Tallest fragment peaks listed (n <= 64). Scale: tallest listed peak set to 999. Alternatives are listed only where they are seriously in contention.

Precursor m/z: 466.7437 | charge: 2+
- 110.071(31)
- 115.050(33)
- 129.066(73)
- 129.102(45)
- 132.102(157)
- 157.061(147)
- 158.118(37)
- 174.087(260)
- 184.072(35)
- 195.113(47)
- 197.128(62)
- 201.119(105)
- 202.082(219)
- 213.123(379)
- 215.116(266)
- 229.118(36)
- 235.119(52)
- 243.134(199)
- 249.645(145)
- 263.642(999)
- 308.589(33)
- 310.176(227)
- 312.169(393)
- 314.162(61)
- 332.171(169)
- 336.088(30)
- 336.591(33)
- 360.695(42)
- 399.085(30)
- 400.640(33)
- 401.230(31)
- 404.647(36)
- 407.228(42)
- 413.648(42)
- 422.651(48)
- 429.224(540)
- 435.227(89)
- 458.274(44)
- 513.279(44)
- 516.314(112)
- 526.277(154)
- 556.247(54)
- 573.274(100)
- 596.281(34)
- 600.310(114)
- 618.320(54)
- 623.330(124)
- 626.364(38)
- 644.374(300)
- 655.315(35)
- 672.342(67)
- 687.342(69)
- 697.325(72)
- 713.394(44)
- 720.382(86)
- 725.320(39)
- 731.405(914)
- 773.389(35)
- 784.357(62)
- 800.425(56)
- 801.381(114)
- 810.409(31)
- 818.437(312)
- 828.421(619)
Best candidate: NSSQRVEL 0.99
Chemical formula: C37H65N13O15; Error: +0.6 ppm; Matched intensity: 35%; From protein: Probable ATP-dependent RNA helicase DDX6 (DDX6, P26196); Residues: 342-349; Stretches of unproven order: none
Interpreted peaks:
132.102  y1
516.314  y4
644.374  y5
731.405  y6
818.437  y7
202.082  b2
573.274  b5
672.342  b6
801.381  b7
243.134  y2-H2O
626.364  y5-H2O
713.394  y6-H2O
800.425  y7-H2O
184.072  b2-H2O
556.247  b5-NH3
655.315  b6-NH3
784.357  b7-NH3
174.087  a2
773.389  a7
513.279  internal QRVE

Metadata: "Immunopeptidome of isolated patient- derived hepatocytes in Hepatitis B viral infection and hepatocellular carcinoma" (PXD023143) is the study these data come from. Sample: Homo sapiens. Recorded for this sample: extract: HLA-I bound peptides (immunoprecipitation). Note that the peptides were measured with no protease digestion. The measurements used Orbitrap Fusion Lumos as the mass spectrometer and HCD for fragmentation.